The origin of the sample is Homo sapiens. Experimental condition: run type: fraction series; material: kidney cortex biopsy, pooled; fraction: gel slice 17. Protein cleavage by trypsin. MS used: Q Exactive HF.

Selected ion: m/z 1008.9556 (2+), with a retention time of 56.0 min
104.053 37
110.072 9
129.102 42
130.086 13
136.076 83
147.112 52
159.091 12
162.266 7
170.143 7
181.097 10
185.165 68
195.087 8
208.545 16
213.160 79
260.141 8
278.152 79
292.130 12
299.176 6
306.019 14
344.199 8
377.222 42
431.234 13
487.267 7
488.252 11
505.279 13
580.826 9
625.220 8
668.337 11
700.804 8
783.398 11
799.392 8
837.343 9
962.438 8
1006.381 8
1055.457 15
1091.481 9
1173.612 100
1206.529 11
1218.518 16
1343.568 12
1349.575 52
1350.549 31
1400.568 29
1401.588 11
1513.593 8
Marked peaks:
104.053  M immonium
110.072  H immonium
129.102  y1-H2O
130.086  y1-NH3
136.076  Y immonium
147.112  y1
159.091  W immonium
185.165  a2
195.087  int(GH)
213.160  b2
260.141  y2-H2O
278.152  y2
292.130  int(YQ)
344.199  b3
377.222  y3
431.234  b4
487.267  y4-H2O
488.252  y4-NH3
505.279  y4
668.337  y5
700.804  y11^2
799.392  y6
837.343  y13^2
962.438  y7
1055.457  b9
1091.481  y8
1206.529  y9
1218.518  b10
1343.568  y10
1349.575  b11
Leading candidate: VLMSWGHDEYMYQVMK - confident
Elemental formula: C91H133N21O25S3
Precursor mass error: +1.1 ppm
Explained intensity: 73%
Cleavages seen: 14 of 15
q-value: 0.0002
Neutral mass: 2015.897 Da
Residues the ladder does not order: V1-L2